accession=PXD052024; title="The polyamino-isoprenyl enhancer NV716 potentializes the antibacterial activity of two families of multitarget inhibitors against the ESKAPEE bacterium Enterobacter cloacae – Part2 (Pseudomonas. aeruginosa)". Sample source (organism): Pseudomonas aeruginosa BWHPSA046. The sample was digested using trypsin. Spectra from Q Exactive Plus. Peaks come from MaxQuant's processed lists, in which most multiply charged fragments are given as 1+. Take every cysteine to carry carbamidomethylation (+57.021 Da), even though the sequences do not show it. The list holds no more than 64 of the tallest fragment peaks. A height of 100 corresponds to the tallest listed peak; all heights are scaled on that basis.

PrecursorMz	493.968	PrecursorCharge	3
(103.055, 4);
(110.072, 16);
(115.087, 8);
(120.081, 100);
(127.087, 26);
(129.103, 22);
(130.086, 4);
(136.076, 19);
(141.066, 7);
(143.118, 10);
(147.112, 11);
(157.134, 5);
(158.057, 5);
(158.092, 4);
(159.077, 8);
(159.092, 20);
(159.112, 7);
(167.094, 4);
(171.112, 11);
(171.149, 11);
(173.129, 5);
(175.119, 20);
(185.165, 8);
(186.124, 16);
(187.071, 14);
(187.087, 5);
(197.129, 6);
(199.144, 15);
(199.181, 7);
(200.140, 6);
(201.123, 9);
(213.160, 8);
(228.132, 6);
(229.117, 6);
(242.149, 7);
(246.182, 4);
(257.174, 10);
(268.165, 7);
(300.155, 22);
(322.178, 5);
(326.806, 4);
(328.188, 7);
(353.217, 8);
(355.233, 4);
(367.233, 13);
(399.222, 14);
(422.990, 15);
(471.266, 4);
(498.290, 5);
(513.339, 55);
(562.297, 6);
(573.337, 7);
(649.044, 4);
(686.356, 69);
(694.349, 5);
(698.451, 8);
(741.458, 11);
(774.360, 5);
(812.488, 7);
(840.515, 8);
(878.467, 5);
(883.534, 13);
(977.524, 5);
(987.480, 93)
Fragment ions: [(129.10, "y1-H2O"), (130.09, "y1-NH3"), (147.11, "y1"), (159.08, "a2"), (187.07, "b2"), (242.15, "internal VAA"), (246.18, "y2"), (257.17, "y5^2"), (268.17, "internal PGL"), (300.16, "b3"), (328.19, "internal DLV"), (367.23, "internal PGLV"), (399.22, "b4"), (498.29, "b5"), (513.34, "y5"), (741.46, "y7"), (812.49, "y8"), (883.53, "y9")]
Match: ADLVVVAAGK[Carbamyl]PGLVK (0.90)
PTMs: carbamylation on K10 | Calculated monoisotopic mass: 1478.8821 Da | Protein's organism: Pseudomonas aeruginosa | Observed mass: 1478.882 Da